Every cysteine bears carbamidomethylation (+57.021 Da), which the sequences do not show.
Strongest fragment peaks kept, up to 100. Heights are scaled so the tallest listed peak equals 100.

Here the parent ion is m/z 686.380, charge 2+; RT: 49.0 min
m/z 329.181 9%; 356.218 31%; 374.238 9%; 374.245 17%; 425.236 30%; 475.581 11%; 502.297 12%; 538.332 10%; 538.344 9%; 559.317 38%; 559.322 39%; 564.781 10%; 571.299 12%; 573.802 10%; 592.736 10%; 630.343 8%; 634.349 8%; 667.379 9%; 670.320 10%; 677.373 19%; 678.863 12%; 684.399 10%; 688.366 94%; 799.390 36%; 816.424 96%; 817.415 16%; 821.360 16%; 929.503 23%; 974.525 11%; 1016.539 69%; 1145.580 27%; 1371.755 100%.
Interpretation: LLESLQEGQQVK (confident, 99%)
Formula: C59H102N16O21; Calculated monoisotopic mass: 1370.7405 Da; Matched intensity: 77%; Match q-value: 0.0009; Precursor neutral mass: 1370.745 Da; Termini: one end was not made by the enzyme
What each peak is: 329.181 -> int SLQ, 356.218 -> b3, 374.238 -> y3, 425.236 -> b4-H2O, 502.297 -> y4, 538.332 -> b5-H2O, 559.322 -> y5, 564.781 -> y10-NH3^2, 667.379 -> b6-NH3, 677.373 -> precursor-H2O^2, 684.399 -> b6, 688.366 -> y6, 799.390 -> y7-NH3, 816.424 -> y7, 929.503 -> y8, 1016.539 -> y9, 1145.580 -> y10, 1371.755 -> precursor

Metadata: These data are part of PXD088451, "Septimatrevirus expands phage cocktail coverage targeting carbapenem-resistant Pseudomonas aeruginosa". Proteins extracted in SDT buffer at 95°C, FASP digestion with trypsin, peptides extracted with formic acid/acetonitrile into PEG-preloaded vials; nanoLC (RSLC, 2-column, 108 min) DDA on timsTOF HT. The protease used was trypsin. Measurements were performed with timsTOF HT as the instrument.